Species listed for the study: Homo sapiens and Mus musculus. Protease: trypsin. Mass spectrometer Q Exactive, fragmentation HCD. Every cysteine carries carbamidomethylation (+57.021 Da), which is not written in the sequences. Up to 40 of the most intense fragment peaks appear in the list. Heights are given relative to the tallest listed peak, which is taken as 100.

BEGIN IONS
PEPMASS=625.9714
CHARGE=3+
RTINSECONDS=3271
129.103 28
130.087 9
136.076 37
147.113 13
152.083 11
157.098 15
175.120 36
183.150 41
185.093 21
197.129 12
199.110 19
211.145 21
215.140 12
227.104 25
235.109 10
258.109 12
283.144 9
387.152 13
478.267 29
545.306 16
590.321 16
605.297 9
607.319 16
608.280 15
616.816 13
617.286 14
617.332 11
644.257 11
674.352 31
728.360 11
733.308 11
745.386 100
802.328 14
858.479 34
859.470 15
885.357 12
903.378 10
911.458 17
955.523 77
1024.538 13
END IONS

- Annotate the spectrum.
  175.12 → y1
545.31 → y4
674.35 → y5
745.39 → y6
858.48 → y7
955.52 → y8
478.27 → y8++
185.09 → b2
387.15 → b4
733.31 → b8
728.36 → y6-NH3
644.26 → b7-H2O
802.33 → b9-H2O
903.38 → b10-H2O
157.10 → a2
183.15 → internal-PI-CO
199.11 → internal-TP
211.15 → internal-PI
258.11 → internal-EQ

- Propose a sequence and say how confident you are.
  #1 SPSDSSTASTPIAEQIER, 99%

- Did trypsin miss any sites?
  No missed sites.

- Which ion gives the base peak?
  At m/z 745.386: y6, corresponding to the last 6 residues (AEQIER), charge 1+.